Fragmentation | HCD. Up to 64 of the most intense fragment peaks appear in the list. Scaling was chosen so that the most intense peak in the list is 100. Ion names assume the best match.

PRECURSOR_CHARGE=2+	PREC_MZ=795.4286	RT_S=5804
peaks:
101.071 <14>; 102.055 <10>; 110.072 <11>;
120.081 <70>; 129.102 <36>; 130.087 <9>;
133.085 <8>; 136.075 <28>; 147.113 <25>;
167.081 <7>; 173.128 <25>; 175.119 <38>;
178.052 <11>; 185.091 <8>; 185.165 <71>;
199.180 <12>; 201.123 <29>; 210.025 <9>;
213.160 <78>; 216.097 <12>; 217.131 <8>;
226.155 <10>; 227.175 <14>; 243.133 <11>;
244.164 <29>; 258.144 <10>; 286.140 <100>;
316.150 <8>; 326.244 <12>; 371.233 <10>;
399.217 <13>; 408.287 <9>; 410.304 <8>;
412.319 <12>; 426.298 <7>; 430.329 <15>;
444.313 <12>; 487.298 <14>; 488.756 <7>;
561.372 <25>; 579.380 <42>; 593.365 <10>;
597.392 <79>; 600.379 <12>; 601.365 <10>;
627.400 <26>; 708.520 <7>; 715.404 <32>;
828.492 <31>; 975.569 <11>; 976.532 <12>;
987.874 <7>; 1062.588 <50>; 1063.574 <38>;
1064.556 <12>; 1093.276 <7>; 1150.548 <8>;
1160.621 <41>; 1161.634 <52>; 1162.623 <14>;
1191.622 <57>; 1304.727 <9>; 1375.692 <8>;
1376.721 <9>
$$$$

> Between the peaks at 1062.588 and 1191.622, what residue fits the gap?
It works out to 129.034, which fits glutamate (E) (residue mass 129.043).

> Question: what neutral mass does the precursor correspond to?
1588.843 Da, which is the difference m/z − 1.00728 multiplied by 2.

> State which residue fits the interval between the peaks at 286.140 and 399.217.
The step is 113.077; leucine or isoleucine (L/I) has residue mass 113.084 and matches it.

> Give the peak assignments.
{"147.113": "y1 +K", "244.164": "y2 +P", "487.298": "y4 +SR", "600.379": "y5 +I", "715.404": "y6 +D", "828.492": "y7 +L", "975.569": "y8 +F", "1062.588": "y9 +S", "1191.622": "y10 +E", "1304.727": "y11 +I", "286.140": "b3 +GDL", "399.217": "b4 +I", "129.102": "y1-18", "130.087": "y1-17", "226.155": "y2-18", "258.144": "a3", "316.150": "int(DIS)", "102.055": "imm. E", "120.081": "imm. F"}

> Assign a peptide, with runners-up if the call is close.
GDLIESFLDISRPK [near certain]